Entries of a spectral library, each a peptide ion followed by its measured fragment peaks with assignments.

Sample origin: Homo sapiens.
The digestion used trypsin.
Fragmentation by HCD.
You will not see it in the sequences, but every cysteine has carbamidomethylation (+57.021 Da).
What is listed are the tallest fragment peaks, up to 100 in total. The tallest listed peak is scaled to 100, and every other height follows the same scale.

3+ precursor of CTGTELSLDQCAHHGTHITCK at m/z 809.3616
168.066 <49%>
171.077 <35%>
172.043 <3%>
178.054 <15%>
179.035 <3%>
186.076 <22%>
189.070 <20%>
199.054 <4%>
204.087 <41%>
216.080 <4%>
217.066 <3%>
227.102 <3%>
234.091 <65%> <a2>
244.076 <10%> <b2-H2O>
260.041 <4%>
262.086 <80%> <b2>
270.109 <5%> <int. GTE-H2O>
274.093 <10%>
288.118 <3%> <int. GTE>
292.104 <3%>
301.097 <14%> <b3-H2O>
307.145 <22%> <y2>
319.108 <19%> <b3>
366.139 <5%>
371.155 <3%>
375.136 <3%>
390.208 <11%>
402.145 <15%> <b4-H2O>
403.129 <3%>
408.193 <34%> <y3>
420.155 <19%> <b4>
459.068 <4%>
477.242 <3%> <y8++>
497.248 <4%>
513.178 <6%>
514.166 <5%>
521.278 <6%> <y4>
531.190 <14%> <b5-H2O>
532.178 <6%>
549.200 <12%> <b5>
553.268 <11%>
574.772 <5%>
603.280 <3%>
661.299 <3%> <y11++>
662.281 <4%> <b6>
681.323 <14%>
716.323 <5%> <y12-H2O++>
716.669 <3%>
716.818 <10%> <y12-NH3++>
717.314 <11%> <y12-NH3++ iso1>
718.299 <3%>
725.324 <18%> <y12++>
731.304 <5%> <b7-H2O>
737.290 <10%>
782.846 <18%> <y13++>
783.339 <27%>
795.370 <4%>
797.354 <6%>
797.684 <12%>
799.900 <9%>
803.357 <37%> <precursor-H2O+++>
816.407 <22%> <y7>
839.380 <22%> <y14++>
839.883 <28%> <y14++ iso1>
873.885 <9%> <y15-H2O++>
874.391 <12%> <y15-NH3++>
882.903 <100%> <y15++>
899.016 <4%>
907.428 <10%>
930.435 <4%> <y16-H2O++>
930.932 <6%> <y16-NH3++>
939.442 <66%> <y16++>
953.041 <14%>
953.392 <26%> <b17++>
953.709 <16%>
959.427 <4%> <b9-H2O>
964.439 <5%>
992.389 <5%>
994.951 <12%> <y17-H2O++>
1003.962 <42%> <y17++>
1007.055 <16%>
1010.429 <4%>
1020.731 <4%>
1045.473 <4%> <y18-H2O++>
1054.489 <29%> <y18++>
1055.475 <16%>
1065.484 <11%>
1073.463 <11%>
1073.997 <24%> <y19-H2O++>
1074.750 <11%>
1075.437 <14%>
1076.088 <6%>
1083.002 <89%> <y19++>
1090.530 <6%> <y9>
1129.433 <4%>
1133.521 <17%> <y20++>
1258.541 <4%>
1259.543 <5%>
1349.577 <4%>
1449.670 <4%> <y12>
Match probability: 0.99